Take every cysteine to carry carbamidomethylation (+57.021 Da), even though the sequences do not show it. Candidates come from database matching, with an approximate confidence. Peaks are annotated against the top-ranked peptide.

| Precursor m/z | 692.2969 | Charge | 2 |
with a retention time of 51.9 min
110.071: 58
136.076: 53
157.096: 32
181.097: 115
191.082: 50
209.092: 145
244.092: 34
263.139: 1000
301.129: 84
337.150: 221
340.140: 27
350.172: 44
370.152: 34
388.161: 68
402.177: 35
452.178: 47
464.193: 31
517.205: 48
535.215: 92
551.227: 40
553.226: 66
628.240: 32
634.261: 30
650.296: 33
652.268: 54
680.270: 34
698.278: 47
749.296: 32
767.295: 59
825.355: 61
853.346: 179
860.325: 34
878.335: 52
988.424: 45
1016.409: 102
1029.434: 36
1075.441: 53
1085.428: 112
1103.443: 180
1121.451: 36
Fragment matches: 263.14 [y2 +PF], 350.17 [y3 +S], 650.30 [y5 +HY], 1029.43 [y8 +DTY], 1121.45 [b9], 209.09 [b2-H2O], 337.15 [b3-H2O], 452.18 [b4-H2O], 553.23 [b5-H2O], 853.35 [b7-H2O], 1016.41 [b8-H2O], 1103.44 [b9-H2O], 244.09 [int. QD], 301.13 [int. YH], 370.15 [int. HYS-H2O], 388.16 [int. HYS], 402.18 [int. TYH], 464.19 [int. YHY], 517.21 [int. DTYH], 551.23 [int. YHYS], 110.07 [immonium H], 136.08 [immonium Y]
Candidate peptides:
#1 EPQDTYHYSPF [very likely]
Backbone bonds with an ion: 4 of 10; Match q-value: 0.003; Source protein: Clusterin (CLU, P25473); Residues: 199-209; Organism: Canis lupus; Measured neutral mass: 1382.579 Da; Specificity: one end was not made by the enzyme; Order not fixed by the main ion series: E1-Q3, D4-Y6, H7-Y8, P10-F11

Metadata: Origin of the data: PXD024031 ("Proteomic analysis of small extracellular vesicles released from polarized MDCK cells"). organism=Canis lupus familiaris. Protein cleavage by trypsin. These spectra were measured on Q Exactive.